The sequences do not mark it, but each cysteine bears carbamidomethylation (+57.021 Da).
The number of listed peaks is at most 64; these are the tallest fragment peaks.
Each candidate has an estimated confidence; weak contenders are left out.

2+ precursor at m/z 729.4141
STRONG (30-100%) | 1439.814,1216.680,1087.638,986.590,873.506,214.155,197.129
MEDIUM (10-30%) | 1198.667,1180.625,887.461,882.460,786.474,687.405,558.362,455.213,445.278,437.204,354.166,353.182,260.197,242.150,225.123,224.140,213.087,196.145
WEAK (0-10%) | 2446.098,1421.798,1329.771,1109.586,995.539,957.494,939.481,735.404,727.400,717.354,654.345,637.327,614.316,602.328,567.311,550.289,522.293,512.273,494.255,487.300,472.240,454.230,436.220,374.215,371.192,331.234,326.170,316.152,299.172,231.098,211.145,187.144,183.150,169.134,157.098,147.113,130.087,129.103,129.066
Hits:
1. QIETLSVELNALK 99%
PTMs: none
Calculated monoisotopic mass: 1456.8137 Da
Error: -0.0 ppm
Intensity explained: 70%
Bonds covered: 12 of 12
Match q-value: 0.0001
Protein's organism: Trichoplusia ni
Neutral mass: 1456.814 Da
Assignments: 147.113 (y1); 260.197 (y2); 331.234 (y3); 445.278 (y4); 558.362 (y5); 687.405 (y6); 786.474 (y7); 873.506 (y8); 986.590 (y9); 1087.638 (y10); 1216.680 (y11); 1329.771 (y12); 242.150 (b2); 371.192 (b3); 472.240 (b4); 129.103 (y1-H2O); 130.087 (y1-NH3); 1198.667 (y11-H2O); 224.140 (b2-H2O); 225.123 (b2-NH3); 353.182 (b3-H2O); 354.166 (b3-NH3); 454.230 (b4-H2O); 455.213 (b4-NH3); 567.311 (b5-H2O); 654.345 (b6-H2O); 882.460 (b8-H2O); 995.539 (b9-H2O); 1109.586 (b10-H2O); 1180.625 (b11-H2O); 214.155 (a2); 213.087 (internal ET-H2O); 231.098 (internal ET); 299.172 (internal LNA); 316.152 (internal SVE)

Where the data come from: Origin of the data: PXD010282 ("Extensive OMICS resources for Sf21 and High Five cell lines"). The study covers Spodoptera frugiperda and Trichoplusia ni. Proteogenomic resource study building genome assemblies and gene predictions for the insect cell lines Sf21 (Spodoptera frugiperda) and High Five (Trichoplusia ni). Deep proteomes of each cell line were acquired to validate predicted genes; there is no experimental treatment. Sample conditions: strain: High Five; material: cells; extract: tryptic peptides, high pH reversed-phase prefractionated; method: MaxQuant Andromeda peak list, HCD FTMS. Proteins were cut into peptides with trypsin. Note that fragments of known charge are reported as if singly charged.